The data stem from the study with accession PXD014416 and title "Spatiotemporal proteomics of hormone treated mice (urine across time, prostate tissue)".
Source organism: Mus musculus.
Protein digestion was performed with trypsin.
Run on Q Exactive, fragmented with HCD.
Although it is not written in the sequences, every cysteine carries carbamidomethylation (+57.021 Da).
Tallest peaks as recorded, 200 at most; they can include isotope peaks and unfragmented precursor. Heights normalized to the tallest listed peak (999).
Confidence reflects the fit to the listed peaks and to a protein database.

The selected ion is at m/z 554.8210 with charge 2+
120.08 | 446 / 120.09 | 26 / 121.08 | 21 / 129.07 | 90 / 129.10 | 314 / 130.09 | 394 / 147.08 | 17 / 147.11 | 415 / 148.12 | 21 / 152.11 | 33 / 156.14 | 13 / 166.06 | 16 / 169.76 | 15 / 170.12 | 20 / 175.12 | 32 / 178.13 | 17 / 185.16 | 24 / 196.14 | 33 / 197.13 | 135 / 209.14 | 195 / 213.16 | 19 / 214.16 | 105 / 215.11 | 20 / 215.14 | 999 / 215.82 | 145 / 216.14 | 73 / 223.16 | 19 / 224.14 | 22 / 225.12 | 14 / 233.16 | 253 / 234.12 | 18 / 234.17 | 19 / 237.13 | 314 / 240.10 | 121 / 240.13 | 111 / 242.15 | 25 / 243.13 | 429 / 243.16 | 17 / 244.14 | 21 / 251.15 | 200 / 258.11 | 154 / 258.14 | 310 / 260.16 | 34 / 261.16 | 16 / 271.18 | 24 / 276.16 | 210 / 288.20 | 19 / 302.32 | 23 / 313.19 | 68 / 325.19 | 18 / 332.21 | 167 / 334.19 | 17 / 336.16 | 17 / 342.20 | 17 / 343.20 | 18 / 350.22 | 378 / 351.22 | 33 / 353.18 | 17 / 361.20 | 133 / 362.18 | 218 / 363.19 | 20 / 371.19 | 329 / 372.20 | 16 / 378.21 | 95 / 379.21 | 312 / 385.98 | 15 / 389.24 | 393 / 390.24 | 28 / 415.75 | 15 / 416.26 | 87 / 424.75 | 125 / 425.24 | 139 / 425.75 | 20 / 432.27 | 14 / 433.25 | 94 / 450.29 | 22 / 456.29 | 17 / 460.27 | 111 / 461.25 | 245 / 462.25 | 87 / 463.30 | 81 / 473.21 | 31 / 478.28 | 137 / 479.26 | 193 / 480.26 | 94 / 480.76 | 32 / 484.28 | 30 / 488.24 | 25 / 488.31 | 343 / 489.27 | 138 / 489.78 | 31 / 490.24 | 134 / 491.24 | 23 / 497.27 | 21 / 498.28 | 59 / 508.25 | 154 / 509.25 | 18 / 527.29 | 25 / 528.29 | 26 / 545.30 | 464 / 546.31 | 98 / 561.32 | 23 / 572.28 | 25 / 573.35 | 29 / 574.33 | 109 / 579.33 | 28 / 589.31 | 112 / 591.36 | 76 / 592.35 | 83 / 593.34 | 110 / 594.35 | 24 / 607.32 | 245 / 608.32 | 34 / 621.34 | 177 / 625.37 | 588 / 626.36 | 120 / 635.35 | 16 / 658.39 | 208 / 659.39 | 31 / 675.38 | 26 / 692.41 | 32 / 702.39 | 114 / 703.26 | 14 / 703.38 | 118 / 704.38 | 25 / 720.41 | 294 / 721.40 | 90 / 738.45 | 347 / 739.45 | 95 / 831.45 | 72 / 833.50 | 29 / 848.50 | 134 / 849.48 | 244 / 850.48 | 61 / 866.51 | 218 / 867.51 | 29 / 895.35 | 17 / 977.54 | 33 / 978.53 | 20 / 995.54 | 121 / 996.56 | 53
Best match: LEQIHVLEK
Posterior probability: 99%
Alternative assignments: none in contention
PTMs: none
Monoisotopic mass: 1107.6288 Da
Intensity explained: 67%
Cleavages seen: 8 of 8
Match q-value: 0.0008
Peptide ends: one end was not made by the enzyme
Residues the ladder does not order: none
Matched peaks:
147.11	y1 +K
276.16	y2 +E
389.24	y3 +L
488.31	y4 +V
625.37	y5 +H
313.19	y5^2
738.45	y6 +I
866.51	y7 +Q
995.54	y8 +E
498.28	y8^2
243.13	b2 +LE
371.19	b3 +Q
484.28	b4 +I
621.34	b5 +H
720.41	b6 +V
833.50	b7 +L
129.10	y1-H2O
130.09	y1-NH3
258.14	y2-H2O
848.50	y7-H2O
849.48	y7-NH3
424.75	y7-H2O^2
425.24	y7-NH3^2
977.54	y8-H2O
489.27	y8-H2O^2
353.18	b3-H2O
702.39	b6-H2O
703.38	b6-NH3
215.14	a2
343.20	a3
593.34	a5
692.41	a6
185.16	internal VL-CO
209.14	internal HV-CO
213.16	internal VL
214.16	internal QI-CO
223.16	internal IH-CO
237.13	internal HV
240.10	internal EQ-H2O
242.15	internal QI
251.15	internal IH
258.11	internal EQ
342.20	internal VLE
350.22	internal IHV
379.21	internal QIH
463.30	internal IHVL
478.28	internal QIHV
479.26	internal HVLE
508.25	internal EQIH
148.12	y1 iso1
216.14	a2 iso1
244.14	b2 iso1
351.22	internal IHV iso1
372.20	b3 iso1
390.24	y3 iso1
425.75	y7-NH3^2 iso1
480.26	internal HVLE iso1
489.78	y8-H2O^2 iso1
594.35	a5 iso1
626.36	y5 iso1
704.38	b6-NH3 iso1
721.40	b6 iso1
739.45	y6 iso1
850.48	y7-NH3 iso1
867.51	y7 iso1